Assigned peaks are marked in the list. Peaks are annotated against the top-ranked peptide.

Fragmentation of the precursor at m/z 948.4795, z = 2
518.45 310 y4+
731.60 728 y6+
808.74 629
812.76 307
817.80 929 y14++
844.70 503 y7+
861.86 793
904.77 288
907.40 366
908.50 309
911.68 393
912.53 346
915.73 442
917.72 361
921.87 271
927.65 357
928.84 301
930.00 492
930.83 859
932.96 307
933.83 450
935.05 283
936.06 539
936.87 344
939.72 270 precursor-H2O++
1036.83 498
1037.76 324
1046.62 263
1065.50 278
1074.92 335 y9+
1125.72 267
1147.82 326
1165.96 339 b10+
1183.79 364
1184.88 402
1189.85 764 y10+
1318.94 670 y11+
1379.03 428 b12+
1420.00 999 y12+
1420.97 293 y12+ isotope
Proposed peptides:
- YVTLTEDETLNVEELK	secure
PTMs: none | Elemental formula: C83H134N18O32 | Calculated monoisotopic mass: 1894.9412 Da | Error: +1.7 ppm | Matched intensity: 37% | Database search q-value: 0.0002

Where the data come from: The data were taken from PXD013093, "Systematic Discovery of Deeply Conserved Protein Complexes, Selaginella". The specimen is from Selaginella moellendorffii. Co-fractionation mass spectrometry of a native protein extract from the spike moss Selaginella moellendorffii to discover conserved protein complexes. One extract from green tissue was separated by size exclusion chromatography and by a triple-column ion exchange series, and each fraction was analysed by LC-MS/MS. The digest was prepared with trypsin. Spectra were acquired on Orbitrap Fusion Lumos. Low-resolution MS/MS; allow 0.5 m/z on fragment masses.